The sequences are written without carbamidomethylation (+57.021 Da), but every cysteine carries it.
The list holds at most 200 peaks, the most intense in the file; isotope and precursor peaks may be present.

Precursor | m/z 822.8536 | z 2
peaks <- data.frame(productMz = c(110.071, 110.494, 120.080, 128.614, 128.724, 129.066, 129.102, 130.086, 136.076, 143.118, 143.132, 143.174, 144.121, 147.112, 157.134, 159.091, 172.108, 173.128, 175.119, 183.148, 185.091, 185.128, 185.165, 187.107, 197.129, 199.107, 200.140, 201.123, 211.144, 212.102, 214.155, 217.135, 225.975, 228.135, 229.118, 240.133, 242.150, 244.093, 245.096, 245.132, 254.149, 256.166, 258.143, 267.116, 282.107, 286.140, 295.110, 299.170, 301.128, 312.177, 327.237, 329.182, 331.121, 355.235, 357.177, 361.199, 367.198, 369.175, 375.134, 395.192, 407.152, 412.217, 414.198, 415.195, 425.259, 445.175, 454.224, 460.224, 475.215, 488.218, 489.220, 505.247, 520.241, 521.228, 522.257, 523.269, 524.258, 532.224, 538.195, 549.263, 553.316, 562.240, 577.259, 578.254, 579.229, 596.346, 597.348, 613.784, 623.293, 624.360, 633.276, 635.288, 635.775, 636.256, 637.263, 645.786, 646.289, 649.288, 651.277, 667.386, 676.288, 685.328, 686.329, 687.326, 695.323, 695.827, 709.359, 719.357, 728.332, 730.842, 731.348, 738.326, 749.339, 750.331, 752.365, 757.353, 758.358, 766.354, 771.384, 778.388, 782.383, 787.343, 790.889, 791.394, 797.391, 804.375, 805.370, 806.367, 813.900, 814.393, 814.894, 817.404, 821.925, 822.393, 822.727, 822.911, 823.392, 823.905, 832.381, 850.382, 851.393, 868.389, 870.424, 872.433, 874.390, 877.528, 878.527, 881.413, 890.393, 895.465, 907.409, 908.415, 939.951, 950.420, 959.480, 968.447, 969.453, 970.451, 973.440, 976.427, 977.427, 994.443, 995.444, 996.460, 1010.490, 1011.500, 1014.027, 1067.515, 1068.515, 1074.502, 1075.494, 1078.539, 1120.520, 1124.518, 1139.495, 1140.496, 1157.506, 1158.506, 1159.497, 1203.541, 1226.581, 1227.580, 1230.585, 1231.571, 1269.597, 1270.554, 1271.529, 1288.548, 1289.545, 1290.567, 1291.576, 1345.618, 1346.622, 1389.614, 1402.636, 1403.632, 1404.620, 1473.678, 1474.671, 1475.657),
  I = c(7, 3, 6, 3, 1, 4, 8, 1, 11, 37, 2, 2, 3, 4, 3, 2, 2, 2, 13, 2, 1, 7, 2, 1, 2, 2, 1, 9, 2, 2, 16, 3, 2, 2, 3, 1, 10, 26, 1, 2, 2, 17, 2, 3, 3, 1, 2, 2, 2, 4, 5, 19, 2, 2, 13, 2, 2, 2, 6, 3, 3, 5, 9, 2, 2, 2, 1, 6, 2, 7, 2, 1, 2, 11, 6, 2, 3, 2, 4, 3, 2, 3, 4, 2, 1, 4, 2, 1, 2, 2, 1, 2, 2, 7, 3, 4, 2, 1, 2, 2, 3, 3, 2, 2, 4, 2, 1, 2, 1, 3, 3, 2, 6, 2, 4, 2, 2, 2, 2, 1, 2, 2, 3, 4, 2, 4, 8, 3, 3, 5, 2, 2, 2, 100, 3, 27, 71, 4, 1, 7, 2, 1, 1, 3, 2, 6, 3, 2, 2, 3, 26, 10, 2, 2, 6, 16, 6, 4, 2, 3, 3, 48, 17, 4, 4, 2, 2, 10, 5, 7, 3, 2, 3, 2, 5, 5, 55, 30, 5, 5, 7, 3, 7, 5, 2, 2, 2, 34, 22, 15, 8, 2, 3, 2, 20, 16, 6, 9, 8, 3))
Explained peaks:
mz,ion
175.119,y1 +R
361.199,y2 +W
521.228,y3 +C
636.256,y4 +D
749.339,y5 +I
850.382,y6 +T
907.409,y7 +G
994.443,y8 +S
1157.506,y9 +Y
1288.548,y10 +M
129.066,b2 +GA
244.093,b3 +D
357.177,b4 +I
488.218,b5 +M
651.277,b6 +Y
832.381,y6-H2O
976.427,y8-H2O
1139.495,y9-H2O
1271.529,y10-NH3
635.775,y10-H2O 2+
633.276,b6-H2O
329.182,a4
460.224,a5
136.076,Y immonium
159.091,W immonium
245.096,b3 isotope
489.220,b5 isotope
637.263,y4 isotope
851.393,y6 isotope
908.415,y7 isotope
977.427,y8-H2O isotope
995.444,y8 isotope
1140.496,y9-H2O isotope
1158.506,y9 isotope
1289.545,y10 isotope
Rank 1: GADIMYSGTIDCWR (0.90)
Modifications: only the fixed ones
Monoisotopic mass: 1643.7072 Da
Precursor error: -8.9 ppm
Explained intensity: 34%
Bond coverage: 12 of 13
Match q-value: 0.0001
Measured neutral mass: 1643.693 Da
Stretches of unproven order: G1-A2

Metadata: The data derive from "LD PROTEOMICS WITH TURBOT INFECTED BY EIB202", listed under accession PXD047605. The sample was obtained from Scophthalmus maximus. Recorded for this sample: material: liver lipid droplets; time: 48 hours post-injection; treatment: PBS injection (control). The peptides result from digestion with trypsin. The peptide ions were fragmented by HCD; the mass spectrometer was Q Exactive HF.